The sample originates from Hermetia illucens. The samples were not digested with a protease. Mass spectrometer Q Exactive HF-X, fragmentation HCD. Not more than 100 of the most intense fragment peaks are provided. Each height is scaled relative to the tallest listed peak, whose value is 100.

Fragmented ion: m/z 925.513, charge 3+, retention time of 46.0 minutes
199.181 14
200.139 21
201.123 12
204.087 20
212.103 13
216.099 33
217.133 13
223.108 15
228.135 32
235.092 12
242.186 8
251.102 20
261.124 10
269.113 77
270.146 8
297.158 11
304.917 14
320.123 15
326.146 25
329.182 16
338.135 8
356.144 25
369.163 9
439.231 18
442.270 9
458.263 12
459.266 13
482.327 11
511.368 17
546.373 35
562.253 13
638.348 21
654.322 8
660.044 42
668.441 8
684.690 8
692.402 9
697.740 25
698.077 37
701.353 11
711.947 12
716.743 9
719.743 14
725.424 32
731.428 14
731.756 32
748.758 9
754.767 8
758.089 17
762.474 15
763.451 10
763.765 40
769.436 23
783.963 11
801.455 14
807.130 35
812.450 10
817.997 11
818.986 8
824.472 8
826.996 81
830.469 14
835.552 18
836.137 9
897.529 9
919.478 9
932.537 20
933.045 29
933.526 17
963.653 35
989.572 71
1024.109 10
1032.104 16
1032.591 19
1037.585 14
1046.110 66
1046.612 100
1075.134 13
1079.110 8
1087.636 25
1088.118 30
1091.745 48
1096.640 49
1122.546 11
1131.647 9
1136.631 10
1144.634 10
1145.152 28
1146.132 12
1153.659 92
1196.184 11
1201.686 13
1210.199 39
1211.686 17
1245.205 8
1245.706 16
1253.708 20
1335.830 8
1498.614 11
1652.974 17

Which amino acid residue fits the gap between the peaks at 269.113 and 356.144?
The interval measures 87.031 and matches serine (S), residue mass 87.032.

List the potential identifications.
LLKRPNIKKPFSTEPNNLTNLSSY 0.99

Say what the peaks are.
a2 = 199.181, internal NI-CO = 200.139, internal LS = 201.123, internal PN = 212.103, internal TN = 216.099, internal NI = 228.135, internal LK = 242.186, y2-H2O = 251.102, y2 = 269.113, internal PNN = 326.146, internal NLT = 329.182, y3-H2O = 338.135, y3 = 356.144, internal PNNL = 439.231, b8++ = 482.327, b4 = 511.368, b9++ = 546.373, internal PFSTE = 562.253, internal PNNLTN = 654.322, b11++ = 668.441, b12++ = 711.947, b13++ = 762.474, b14-H2O++ = 817.997, b14++ = 826.996, b7 = 835.552, b16++ = 932.537, b16++ 13C = 933.045, b8 = 963.653, b17++ = 989.572, b18-NH3++ = 1037.585, b18++ = 1046.110, b18++ 13C = 1046.612, b19-H2O++ = 1087.636, b19-NH3++ = 1088.118, b9 = 1091.745, b19++ = 1096.640, y10 = 1122.546, b20-H2O++ = 1144.634, b20-NH3++ = 1145.152, b20++ = 1153.659, b21-NH3++ = 1201.686, b21++ = 1210.199, b22-NH3++ = 1245.205, b22-NH3++ 13C = 1245.706, b22++ = 1253.708, b14 = 1652.974

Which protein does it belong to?
Large ribosomal subunit protein eL28 (HERILL_LOCUS5507, A0A7R8UKU0), residues 20 to 43.

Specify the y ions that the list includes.
y2, y3 and y10.

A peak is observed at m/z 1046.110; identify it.
m/z 1046.110 is identified as b18++, representing the first 18 residues (LLKRPNIKKPFSTEPNNL), charge 2+.